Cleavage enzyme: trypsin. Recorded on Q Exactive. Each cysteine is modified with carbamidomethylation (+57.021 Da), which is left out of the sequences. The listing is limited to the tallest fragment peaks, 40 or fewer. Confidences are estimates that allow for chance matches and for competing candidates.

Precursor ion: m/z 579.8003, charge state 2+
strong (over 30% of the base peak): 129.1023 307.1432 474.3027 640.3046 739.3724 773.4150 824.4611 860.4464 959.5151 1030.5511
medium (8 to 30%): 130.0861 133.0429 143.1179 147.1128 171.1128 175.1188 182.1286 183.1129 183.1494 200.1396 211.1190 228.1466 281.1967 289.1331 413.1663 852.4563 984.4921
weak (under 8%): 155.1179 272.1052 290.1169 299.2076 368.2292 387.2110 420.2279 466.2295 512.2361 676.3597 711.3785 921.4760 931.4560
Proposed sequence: ARPEADVLCK 99%
Mods: only the fixed ones
Formula: C48H83N15O16S
Precursor mass error: -0.2 ppm
Share of listed intensity explained: 60%
Cleavages seen: 5 of 9
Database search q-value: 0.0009
Precursor neutral mass: 1157.586 Da
What each peak is:
ion	m/z
y1-H2O	129.1023
y1-NH3	130.0861
immonium C(cam)	133.0429
y1	147.1128
b2-NH3	211.1190
b2	228.1466
y2-H2O	289.1331
y2-NH3	290.1169
y2	307.1432
int PEAD	413.1663
y3	420.2279
y8++	466.2295
int PEADV	512.2361
b6	640.3046
a7	711.3785
b7	739.3724
a8	824.4611
b8	852.4563
y8	931.4560